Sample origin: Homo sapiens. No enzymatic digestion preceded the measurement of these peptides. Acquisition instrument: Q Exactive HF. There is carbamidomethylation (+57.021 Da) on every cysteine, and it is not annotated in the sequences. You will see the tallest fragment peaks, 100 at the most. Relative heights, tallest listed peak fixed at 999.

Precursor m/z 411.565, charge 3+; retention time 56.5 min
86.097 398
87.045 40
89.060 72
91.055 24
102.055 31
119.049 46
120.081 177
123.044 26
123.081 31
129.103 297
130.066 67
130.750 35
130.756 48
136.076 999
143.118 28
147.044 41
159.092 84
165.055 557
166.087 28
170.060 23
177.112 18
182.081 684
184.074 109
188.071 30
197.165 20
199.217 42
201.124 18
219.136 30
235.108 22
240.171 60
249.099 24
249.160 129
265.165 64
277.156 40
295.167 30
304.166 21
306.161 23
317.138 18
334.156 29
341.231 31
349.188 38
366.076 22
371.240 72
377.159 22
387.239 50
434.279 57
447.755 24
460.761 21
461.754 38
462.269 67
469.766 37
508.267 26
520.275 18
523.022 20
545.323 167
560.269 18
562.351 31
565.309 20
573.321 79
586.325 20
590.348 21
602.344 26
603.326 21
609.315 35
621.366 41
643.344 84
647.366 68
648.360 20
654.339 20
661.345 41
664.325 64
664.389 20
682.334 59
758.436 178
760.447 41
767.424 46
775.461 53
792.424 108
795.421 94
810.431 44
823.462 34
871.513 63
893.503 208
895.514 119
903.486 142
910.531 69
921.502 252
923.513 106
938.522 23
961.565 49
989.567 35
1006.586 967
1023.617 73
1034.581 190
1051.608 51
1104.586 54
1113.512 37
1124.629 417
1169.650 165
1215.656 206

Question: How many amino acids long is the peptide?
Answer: Length: 9 residues.

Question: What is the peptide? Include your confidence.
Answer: KKFWGKYLY
Confidence in the match: confident, 99%
Alternative assignments: none found

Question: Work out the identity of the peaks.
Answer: 136.076 = immonium Y; 182.081 = y1; 86.097 = immonium L/I; 129.103 = b2++; 921.502 = b7-NH3; 1034.581 = b8-NH3; 758.436 = b6-NH3; 120.081 = immonium F; 643.344 = y5; 159.092 = immonium W; 573.321 = b4-NH3; 1023.617 = a8; 910.531 = a7; 647.366 = b5; 462.269 = internal GKYL; 240.171 = b2-NH3; 1104.586 = y8; 775.461 = b6; 1051.608 = b8; 387.239 = b3-NH3; 277.156 = y2-H2O; 349.188 = internal GKY; 469.766 = b7++; 562.351 = a4; 295.167 = y2; 334.156 = internal FW; 306.161 = internal FW-CO; 938.522 = b7; 460.761 = b7-H2O++; 590.348 = b4; 586.325 = y4

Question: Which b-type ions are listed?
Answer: b2, b4, b5, b6, b7 and b8.

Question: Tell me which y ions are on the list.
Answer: y1, y2, y4, y5 and y8.

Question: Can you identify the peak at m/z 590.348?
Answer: m/z 590.348 = b4; the first 4 residues (KKFW), charge 1+.